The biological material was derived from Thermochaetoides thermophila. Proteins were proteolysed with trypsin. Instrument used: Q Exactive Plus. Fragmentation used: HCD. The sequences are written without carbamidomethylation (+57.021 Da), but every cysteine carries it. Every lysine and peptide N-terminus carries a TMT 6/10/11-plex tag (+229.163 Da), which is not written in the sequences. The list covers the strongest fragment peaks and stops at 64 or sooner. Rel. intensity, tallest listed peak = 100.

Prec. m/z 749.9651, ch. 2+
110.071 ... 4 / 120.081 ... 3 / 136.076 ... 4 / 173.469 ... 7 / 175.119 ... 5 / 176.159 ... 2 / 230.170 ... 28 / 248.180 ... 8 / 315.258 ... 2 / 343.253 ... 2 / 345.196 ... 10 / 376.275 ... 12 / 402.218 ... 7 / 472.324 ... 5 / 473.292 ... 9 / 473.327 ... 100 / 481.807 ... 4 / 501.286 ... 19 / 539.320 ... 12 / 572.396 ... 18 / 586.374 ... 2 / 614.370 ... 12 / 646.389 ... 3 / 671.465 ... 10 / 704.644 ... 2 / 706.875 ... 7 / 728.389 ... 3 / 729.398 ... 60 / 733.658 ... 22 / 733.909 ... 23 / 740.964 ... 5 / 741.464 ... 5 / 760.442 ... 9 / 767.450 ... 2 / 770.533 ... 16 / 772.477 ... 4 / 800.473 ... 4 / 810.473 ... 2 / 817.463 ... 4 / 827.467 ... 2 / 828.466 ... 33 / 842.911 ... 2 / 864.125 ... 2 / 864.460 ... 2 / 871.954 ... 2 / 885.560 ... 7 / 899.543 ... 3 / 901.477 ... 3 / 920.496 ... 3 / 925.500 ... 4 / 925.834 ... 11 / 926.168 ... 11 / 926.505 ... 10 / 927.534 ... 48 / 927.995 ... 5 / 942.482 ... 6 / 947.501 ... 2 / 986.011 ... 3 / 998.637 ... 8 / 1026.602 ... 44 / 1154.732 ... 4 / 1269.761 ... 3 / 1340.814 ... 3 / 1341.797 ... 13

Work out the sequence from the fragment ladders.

The uncharged mass of the precursor at m/z 749.9651 (2+) is 1497.916 Da.

y-ion series, C-terminus onward, starting at 19.018 (water plus a proton):
y1 376.275: +357.257 = K(+229.16)
y2 473.327: +97.052 = P
y3 572.396: +99.069 = V
y4 671.465: +99.069 = V
y5 770.533: +99.068 = V
y6 885.560: +115.027 = D
y7 998.637: +113.077 = L/I
y(n) 1154.732: +156.095 = a gap that could be R, or G + V
Beyond the last y ion, up to the whole peptide (MH+): 344.19 = a mass that would fit D, after taking off the terminal +229.16

b ions in order from the N-terminus, measured from a proton (1.007):
b1 345.196: +344.189 = a mass that would fit D, after taking off the terminal +229.16
b2 402.218: +57.022 = G
b3 501.286: +99.068 = V
b4 614.370: +113.084 = L/I
b5 729.398: +115.028 = D
b6 828.466: +99.068 = V
b7 927.534: +99.068 = V
b8 1026.602: +99.068 = V
The gap from the last b ion to the whole peptide (MH+, less water) is 454.31, which corresponds to a gap that could be K(+229.16) + P

Together the steps give [344.189 Da]GVLDVVVPK, with each open stretch written as its mass. I and L are not distinguished.

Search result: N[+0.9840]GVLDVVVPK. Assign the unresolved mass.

344.189 = [+229.1629]-N[+0.9840] (calculated 344.190)
Whole peptide: calculated 1497.917 Da, measured 1497.916.

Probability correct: 0.99
Identified fragments: {"473.327": "y2", "729.398": "b5", "927.534": "b7", "1026.602": "b8", "828.466": "b6", "230.170": "whole tag", "501.286": "b3", "572.396": "y3", "770.533": "y5", "614.370": "b4", "376.275": "y1", "671.465": "y4", "345.196": "b1", "473.292": "a3", "998.637": "y7", "885.560": "y6", "402.218": "b2", "741.464": "precursor-H2O^2 13C", "740.964": "precursor-H2O^2", "1154.732": "y9", "800.473": "a6", "899.543": "a7", "586.374": "a4"}